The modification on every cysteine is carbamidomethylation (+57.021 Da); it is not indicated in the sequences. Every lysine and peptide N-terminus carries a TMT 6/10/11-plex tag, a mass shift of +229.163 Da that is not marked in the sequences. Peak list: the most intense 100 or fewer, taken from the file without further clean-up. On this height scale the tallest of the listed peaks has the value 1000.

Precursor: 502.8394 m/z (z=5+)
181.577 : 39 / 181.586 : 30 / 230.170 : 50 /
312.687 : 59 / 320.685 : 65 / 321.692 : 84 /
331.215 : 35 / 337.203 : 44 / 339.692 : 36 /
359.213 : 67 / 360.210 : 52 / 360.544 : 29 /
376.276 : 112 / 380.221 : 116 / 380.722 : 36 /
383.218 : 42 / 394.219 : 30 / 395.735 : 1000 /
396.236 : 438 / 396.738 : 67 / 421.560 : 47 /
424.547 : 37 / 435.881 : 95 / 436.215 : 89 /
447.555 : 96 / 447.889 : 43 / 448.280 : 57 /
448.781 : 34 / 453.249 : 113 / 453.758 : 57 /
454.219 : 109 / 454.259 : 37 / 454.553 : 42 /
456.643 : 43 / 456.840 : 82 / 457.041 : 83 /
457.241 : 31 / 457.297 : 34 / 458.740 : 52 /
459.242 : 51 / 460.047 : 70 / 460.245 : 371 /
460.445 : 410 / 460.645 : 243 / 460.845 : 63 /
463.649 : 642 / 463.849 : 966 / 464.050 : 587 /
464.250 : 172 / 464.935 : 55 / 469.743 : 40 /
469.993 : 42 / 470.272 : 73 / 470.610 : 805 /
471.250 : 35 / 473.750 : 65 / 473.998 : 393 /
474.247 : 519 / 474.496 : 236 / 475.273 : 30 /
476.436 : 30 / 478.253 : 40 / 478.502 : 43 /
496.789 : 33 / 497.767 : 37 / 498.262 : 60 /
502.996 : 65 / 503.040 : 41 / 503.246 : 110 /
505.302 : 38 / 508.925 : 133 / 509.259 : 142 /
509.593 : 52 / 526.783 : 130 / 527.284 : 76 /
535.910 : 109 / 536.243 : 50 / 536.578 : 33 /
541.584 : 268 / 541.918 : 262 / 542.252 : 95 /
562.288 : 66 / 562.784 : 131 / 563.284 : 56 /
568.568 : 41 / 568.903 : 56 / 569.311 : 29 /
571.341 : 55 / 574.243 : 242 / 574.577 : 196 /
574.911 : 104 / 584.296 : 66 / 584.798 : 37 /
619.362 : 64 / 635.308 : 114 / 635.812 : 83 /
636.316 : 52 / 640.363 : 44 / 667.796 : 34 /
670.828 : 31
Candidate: HKGNNS[Phospho]S[Phospho]DFDEREK, probability 99%
PTMs: phosphorylation on S6 and phosphorylation on S7
Calculated mass: 2509.1608 Da
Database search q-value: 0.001
Protein: Proteasome activator 28 subunit beta, putative (PF3D7_0907700, Q8I374)
Location: 87-100
Organism: Plasmodium falciparum
Ion assignments:
y1: 376.276
y3²⁺: 331.215
y4²⁺: 395.735
y5²⁺: 453.249
y6²⁺: 526.783
y7²⁺: 584.296
y8²⁺: 667.796
b4²⁺: 448.280
b5²⁺: 505.302
b5³⁺: 337.203
b10³⁺: 574.243
b5-NH3²⁺: 496.789
tag ion: 230.170
y4²⁺ M+1: 396.236
y4²⁺ M+2: 396.738
b4²⁺ M+1: 448.781
y6²⁺ M+1: 527.284
b10³⁺ M+1: 574.577
b10³⁺ M+2: 574.911
y7²⁺ M+1: 584.798

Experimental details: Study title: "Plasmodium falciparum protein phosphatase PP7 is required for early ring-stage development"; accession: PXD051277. Material from Plasmodium falciparum 3D7 was analysed. The enzyme used for digestion was trypsin. Spectra were recorded on Orbitrap Eclipse using CID fragmentation.